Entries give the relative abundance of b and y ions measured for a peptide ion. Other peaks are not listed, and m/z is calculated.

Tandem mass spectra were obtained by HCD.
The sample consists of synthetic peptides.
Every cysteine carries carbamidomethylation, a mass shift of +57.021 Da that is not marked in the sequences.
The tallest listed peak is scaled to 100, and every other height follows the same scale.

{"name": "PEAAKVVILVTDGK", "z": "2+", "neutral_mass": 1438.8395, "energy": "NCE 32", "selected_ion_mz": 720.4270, "mass": [147.113, 204.134, 227.103, 298.140, 319.161, 369.177, 420.209, 497.272, 519.277, 596.340, 607.379, 632.361, 671.901, 695.409, 745.445, 808.493, 844.514, 921.577, 943.582, 1020.645, 1071.677, 1213.751], "height": [38, 84, 65, 100, 36, 50, 75, 42, 34, 39, 20, 40, 13, 26, 38, 31, 71, 21, 76, 17, 40, 18], "annotation": ["y1", "y2", "b2", "b3", "y3", "b4", "y4", "b5", "y5", "b6", "y12^2", "y6", "y13^2", "b7", "y7", "b8", "y8", "b9", "y9", "b10", "y10", "y12"]}

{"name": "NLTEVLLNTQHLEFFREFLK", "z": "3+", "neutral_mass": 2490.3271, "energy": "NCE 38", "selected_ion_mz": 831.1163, "mass": [147.113, 228.134, 260.197, 329.182, 407.265, 458.225, 557.293, 683.369, 692.409, 797.922, 839.477, 854.944, 911.486, 968.028, 986.546, 1017.562, 1115.588, 1228.672, 1365.731, 1493.790, 1594.838, 1708.881], "height": [24, 100, 15, 28, 15, 16, 8, 26, 20, 13, 19, 26, 31, 37, 38, 25, 69, 61, 67, 22, 13, 17], "annotation": ["y1", "b2", "y2", "b3", "y3", "b4", "b5", "y10^2", "y5", "y12^2", "y6", "y13^2", "y14^2", "y15^2", "y7", "y16^2", "y8", "y9", "y10", "y11", "y12", "y13"]}

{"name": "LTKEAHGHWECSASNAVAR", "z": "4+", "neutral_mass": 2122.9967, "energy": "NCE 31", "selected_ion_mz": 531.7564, "mass": [173.116, 175.119, 215.139, 246.156, 309.172, 345.224, 397.196, 416.262, 437.730, 450.540, 479.551, 530.305, 530.770, 593.934, 594.597, 595.291, 617.337, 637.296, 670.978, 675.306, 688.374, 718.822, 754.341, 775.406, 797.857, 854.878, 890.397, 891.392, 1189.575], "height": [3, 22, 11, 64, 6, 85, 19, 73, 9, 23, 5, 73, 12, 8, 6, 41, 100, 5, 8, 29, 13, 41, 38, 6, 12, 12, 6, 6, 4], "annotation": ["y3^2", "y1", "b2", "y2", "y6^2", "y3", "b10^3", "y4", "b8^2", "b11^3", "b12^3", "y5", "b9^2", "b16^3", "y16^3", "b10^2", "y6", "y17^3", "y18^3", "b11^2", "y7", "b12^2", "b13^2", "y8", "b14^2", "b15^2", "b16^2", "y16^2", "b10"]}

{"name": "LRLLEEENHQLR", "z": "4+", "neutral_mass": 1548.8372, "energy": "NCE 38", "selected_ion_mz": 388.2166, "mass": [135.600, 175.119, 192.142, 270.192, 277.164, 288.203, 309.154, 334.185, 383.277, 398.707, 416.262, 463.228, 496.361, 527.749, 553.320, 625.403, 667.363, 754.446, 796.406, 925.449, 1054.491], "height": [1, 39, 1, 100, 23, 34, 1, 7, 51, 2, 51, 2, 21, 1, 25, 4, 13, 1, 5, 1, 1], "annotation": ["b2^2", "y1", "b3^2", "b2", "y4^2", "y2", "y7^3", "y5^2", "b3", "y6^2", "y3", "y7^2", "b4", "y8^2", "y4", "b5", "y5", "b6", "y6", "y7", "y8"]}

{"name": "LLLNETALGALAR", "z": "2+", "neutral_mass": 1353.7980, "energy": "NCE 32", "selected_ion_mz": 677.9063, "mass": [175.119, 227.175, 246.156, 340.259, 359.240, 430.277, 454.302, 487.299, 508.280, 564.822, 583.345, 600.383, 671.420, 755.430, 772.468, 901.510, 1015.553, 1128.637, 1241.721], "height": [12, 100, 7, 10, 7, 7, 5, 59, 4, 3, 6, 41, 54, 2, 85, 47, 95, 59, 3], "annotation": ["y1", "b2", "y2", "b3", "y3", "y4", "b4", "y5", "y10^2", "y11^2", "b5", "y6", "y7", "b7", "y8", "y9", "y10", "y11", "y12"]}

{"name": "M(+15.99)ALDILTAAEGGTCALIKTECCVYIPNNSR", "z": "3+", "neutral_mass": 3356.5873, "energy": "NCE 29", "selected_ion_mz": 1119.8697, "mass": [175.119, 219.080, 332.164, 447.191, 560.275, 587.290, 673.359, 700.374, 774.407, 845.444, 863.437, 916.481, 1045.523, 1102.545, 1128.532, 1157.043, 1221.564, 1257.083, 1282.567, 1292.601, 1343.125, 1399.667, 1411.609, 1456.209, 1513.723, 1570.265, 1640.752], "height": [22, 28, 39, 66, 45, 100, 22, 13, 14, 9, 24, 15, 17, 17, 18, 36, 30, 54, 17, 53, 74, 64, 15, 17, 25, 14, 16], "annotation": ["y1", "b2", "b3", "b4", "b5", "y5", "b6", "y6", "b7", "b8", "y7", "b9", "b10", "b11", "y19^2", "y20^2", "y21^2", "y22^2", "y10", "y23^2", "y24^2", "y25^2", "y11", "y26^2", "y27^2", "y28^2", "y13"]}

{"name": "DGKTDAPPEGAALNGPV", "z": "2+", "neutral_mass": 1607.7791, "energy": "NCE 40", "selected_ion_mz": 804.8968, "mass": [118.086, 173.056, 215.139, 272.160, 301.151, 402.198, 456.209, 484.720, 517.225, 588.262, 685.315, 924.479, 968.432, 1021.531, 1039.469, 1110.506], "height": [1, 1, 100, 14, 6, 5, 3, 6, 5, 16, 6, 2, 4, 3, 4, 2], "annotation": ["y1", "b2", "y2", "y3", "b3", "b4", "b9^2", "b10^2", "b5", "b6", "b7", "y10", "b10", "y11", "b11", "b12"]}

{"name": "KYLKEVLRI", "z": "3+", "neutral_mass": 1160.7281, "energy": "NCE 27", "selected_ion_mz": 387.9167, "mass": [132.102, 201.147, 250.681, 267.176, 288.203, 292.166, 331.697, 379.250, 381.231, 401.287, 405.250, 435.792, 500.355, 515.824, 517.324, 533.345, 629.398, 662.387, 757.493, 870.577], "height": [3, 1, 5, 1, 41, 5, 7, 48, 3, 100, 22, 26, 91, 1, 78, 7, 73, 2, 37, 4], "annotation": ["y1", "y3^2", "y4^2", "b4^2", "y2", "b2", "b5^2", "y6^2", "b6^2", "y3", "b3", "y7^2", "y4", "b8^2", "y8^2", "b4", "y5", "b5", "y6", "y7"]}

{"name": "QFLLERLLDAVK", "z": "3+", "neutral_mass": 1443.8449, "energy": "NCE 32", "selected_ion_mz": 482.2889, "mass": [147.113, 246.181, 276.134, 317.218, 389.218, 407.761, 432.245, 472.282, 507.311, 528.824, 545.329, 585.366, 600.343, 649.877, 658.413, 658.900, 814.515, 943.557, 1056.641, 1128.641, 1199.678], "height": [53, 10, 4, 28, 2, 10, 8, 53, 1, 100, 4, 61, 1, 3, 3, 11, 1, 2, 1, 1, 1], "annotation": ["y1", "y2", "b2", "y3", "b3", "y7^2", "y4", "y8^2", "b8^2", "y9^2", "y5", "y10^2", "b10^2", "b11^2", "y6", "y11^2", "y7", "y8", "y9", "b9", "b10"]}

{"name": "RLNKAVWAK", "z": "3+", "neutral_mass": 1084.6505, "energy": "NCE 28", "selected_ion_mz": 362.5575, "mass": [147.113, 218.150, 270.192, 292.187, 341.722, 384.235, 404.229, 434.761, 470.280, 503.298, 512.330, 574.335, 583.367, 682.436], "height": [75, 57, 27, 67, 10, 61, 100, 9, 15, 77, 66, 52, 26, 13], "annotation": ["y1", "y2", "b2", "b5^2", "b6^2", "b3", "y3", "b7^2", "b8^2", "y4", "b4", "y5", "b5", "b6"]}